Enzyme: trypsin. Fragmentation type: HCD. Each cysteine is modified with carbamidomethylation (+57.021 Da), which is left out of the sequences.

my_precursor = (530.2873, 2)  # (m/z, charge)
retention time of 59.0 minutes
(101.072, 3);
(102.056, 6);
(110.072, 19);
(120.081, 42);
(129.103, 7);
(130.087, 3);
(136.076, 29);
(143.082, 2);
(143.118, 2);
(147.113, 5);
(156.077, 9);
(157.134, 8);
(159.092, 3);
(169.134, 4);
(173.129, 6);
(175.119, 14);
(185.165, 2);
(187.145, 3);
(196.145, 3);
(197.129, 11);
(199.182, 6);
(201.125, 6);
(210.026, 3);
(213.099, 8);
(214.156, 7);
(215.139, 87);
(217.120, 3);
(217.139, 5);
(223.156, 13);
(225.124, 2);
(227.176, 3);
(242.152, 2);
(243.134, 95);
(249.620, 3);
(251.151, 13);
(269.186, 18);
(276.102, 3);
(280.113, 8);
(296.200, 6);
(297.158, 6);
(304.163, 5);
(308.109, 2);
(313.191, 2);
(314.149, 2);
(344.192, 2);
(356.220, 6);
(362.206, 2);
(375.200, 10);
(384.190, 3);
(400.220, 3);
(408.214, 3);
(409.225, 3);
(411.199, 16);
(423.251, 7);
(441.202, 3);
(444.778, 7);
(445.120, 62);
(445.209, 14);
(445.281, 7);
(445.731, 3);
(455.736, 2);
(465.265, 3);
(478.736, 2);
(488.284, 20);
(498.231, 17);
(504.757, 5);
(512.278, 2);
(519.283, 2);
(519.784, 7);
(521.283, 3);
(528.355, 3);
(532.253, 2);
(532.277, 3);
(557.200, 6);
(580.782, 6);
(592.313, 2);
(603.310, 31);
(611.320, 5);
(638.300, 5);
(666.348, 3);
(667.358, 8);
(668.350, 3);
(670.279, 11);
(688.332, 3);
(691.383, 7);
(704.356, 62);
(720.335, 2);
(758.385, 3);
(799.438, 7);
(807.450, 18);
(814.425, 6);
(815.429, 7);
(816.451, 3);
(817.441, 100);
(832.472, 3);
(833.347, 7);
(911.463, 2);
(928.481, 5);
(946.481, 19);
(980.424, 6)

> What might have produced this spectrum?
1. LELTDLAER (confident, 99%)

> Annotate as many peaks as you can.
817.441,y_7
243.134,b_2
215.139,a_2
704.356,y_6
603.310,y_5
488.284,y_4
946.481,y_8
175.119,y_1
375.200,y_3
667.358,b_6-H2O
799.438,y_7-H2O
102.056,imm. E
356.220,b_3
928.481,y_8-H2O
304.163,y_2
400.220,y_7-H2O 2+
521.283,parent-H2O 2+
409.225,y_7 2+
225.124,b_2-H2O